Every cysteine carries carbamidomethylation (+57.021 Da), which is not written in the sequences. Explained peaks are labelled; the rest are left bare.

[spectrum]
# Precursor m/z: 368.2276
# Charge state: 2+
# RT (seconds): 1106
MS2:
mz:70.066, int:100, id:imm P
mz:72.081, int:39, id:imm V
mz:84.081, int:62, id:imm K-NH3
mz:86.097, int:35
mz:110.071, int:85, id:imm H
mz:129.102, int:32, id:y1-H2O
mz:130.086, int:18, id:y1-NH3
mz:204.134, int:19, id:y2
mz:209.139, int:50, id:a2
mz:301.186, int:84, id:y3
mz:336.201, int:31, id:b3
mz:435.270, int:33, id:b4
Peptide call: HVVVPGK, highly likely
Mods: none | Chemical formula: C34H58N10O8 | Calculated monoisotopic mass: 734.4439 Da | Bonds covered: 3 of 6 | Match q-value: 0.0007 | From protein: STAM-binding protein (STAMBP, F6PXF3) | Position in protein: 277-283 | Species: Bos taurus | Order taken from the database: H1-V3, G6-K7

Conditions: The sample was sourced from Bos taurus. The sample: strain: TBL20 (BL20 infected with Theileria annulata Hissar); material: extracellular vesicles from culture supernatant; treatment: Theileria annulata infection; time: 12 hours conditioning; medium: RPMI with 20% EV-depleted fetal calf serum; extract: ultracentrifugation EV pellet, tryptic digest. Proteolysis was carried out with trypsin. What were the spectra measured on? Q Exactive.